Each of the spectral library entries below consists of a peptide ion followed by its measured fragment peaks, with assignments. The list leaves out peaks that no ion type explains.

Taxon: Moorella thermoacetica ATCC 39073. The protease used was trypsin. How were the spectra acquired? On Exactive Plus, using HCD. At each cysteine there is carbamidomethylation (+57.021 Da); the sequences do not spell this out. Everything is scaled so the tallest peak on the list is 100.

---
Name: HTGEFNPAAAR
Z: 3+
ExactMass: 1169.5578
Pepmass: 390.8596
mz: [84.04, 87.06, 102.06, 110.07, 112.09, 120.08, 141.10, 158.09, 169.10, 175.12, 239.11, 240.14, 243.15, 246.16, 283.14, 296.13, 317.19, 388.23, 407.17, 425.18, 485.28, 508.25, 544.25, 554.23, 572.25, 669.26, 686.29]
intensity: [16, 41, 11, 63, 9, 100, 13, 12, 12, 62, 34, 9, 46, 10, 35, 8, 51, 50, 16, 43, 85, 7, 10, 10, 22, 8, 20]
ion: ["E-H2O immonium", "N immonium", "E immonium", "H immonium", "R-NH3 immonium", "F immonium", "PA-CO internal", "y1-NH3", "PA internal", "y1", "b2", "PAA internal", "y5^2", "y2", "NPA internal", "b3", "y3", "y4", "b4-H2O", "b4", "y5", "y10-H2O^2", "a5", "b5-H2O", "b5", "b6-NH3", "b6"]
Assignment confidence: firm, 99%

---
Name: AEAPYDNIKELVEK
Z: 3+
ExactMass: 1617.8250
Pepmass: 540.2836
mz: [129.10, 130.09, 136.08, 147.11, 173.09, 201.09, 258.14, 272.12, 276.15, 376.15, 449.91, 490.19, 544.30, 617.35, 625.83, 674.36, 709.88, 745.45, 954.57, 972.58, 1087.60, 1250.66]
intensity: [76, 16, 76, 24, 86, 100, 18, 9, 15, 11, 25, 9, 8, 9, 22, 51, 20, 16, 14, 7, 15, 12]
ion: ["y1-H2O", "y1-NH3", "Y immonium", "y1", "a2", "b2", "y2-H2O", "b3", "y2", "PYD internal", "y11^3", "PYDN internal", "y9^2", "y5", "y10^2", "y11^2", "y12^2", "y6", "y8-H2O", "y8", "y9", "y10"]
Assignment confidence: firm, 99%

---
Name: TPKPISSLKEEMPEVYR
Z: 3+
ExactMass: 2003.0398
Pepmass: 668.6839
mz: [171.11, 175.12, 199.11, 201.12, 226.15, 229.12, 298.17, 327.20, 332.18, 385.21, 437.25, 541.32, 590.79, 605.84, 626.39, 663.34, 711.41, 734.36, 794.39, 824.49, 830.42, 839.43, 903.47, 923.43, 1052.47, 1180.57]
intensity: [28, 42, 16, 63, 34, 47, 7, 17, 11, 8, 10, 8, 11, 10, 12, 100, 8, 14, 34, 20, 9, 65, 14, 42, 58, 20]
ion: ["a2", "y1", "b2", "IS internal", "PK internal", "EV internal", "PIS internal", "b3", "y5^2", "PISS internal", "y3", "b10^2", "y9^2", "b11^2", "PISSLK internal", "y5", "b7", "y12^2", "y6", "b8", "y14-H2O^2", "y14^2", "y15^2", "y7", "y8", "y9"]
Assignment confidence: good, 90%